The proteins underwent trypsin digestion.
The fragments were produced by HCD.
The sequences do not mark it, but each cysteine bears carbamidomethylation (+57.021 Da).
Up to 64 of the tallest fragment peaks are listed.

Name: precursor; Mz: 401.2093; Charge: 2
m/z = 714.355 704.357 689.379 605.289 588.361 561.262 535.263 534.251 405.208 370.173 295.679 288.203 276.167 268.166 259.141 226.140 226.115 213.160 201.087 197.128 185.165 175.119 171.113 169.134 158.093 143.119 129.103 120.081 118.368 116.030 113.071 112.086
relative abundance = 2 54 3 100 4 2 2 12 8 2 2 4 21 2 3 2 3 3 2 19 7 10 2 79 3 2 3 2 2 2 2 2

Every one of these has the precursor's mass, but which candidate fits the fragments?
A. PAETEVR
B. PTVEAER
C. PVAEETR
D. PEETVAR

PVAEETR, listed as C. Count of matched b and y ions: 2 for A, 2 for B, 8 for C and 2 for D.

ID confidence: 99%
Peak assignments: 175.119 (y1); 276.167 (y2); 405.208 (y3); 534.251 (y4); 605.289 (y5); 704.357 (y6); 197.128 (b2); 268.166 (b3); 158.093 (y1-NH3); 259.141 (y2-NH3); 169.134 (a2); 143.119 (VA-CO internal); 171.113 (VA internal); 201.087 (AE internal); 112.086 (R-NH3 immonium)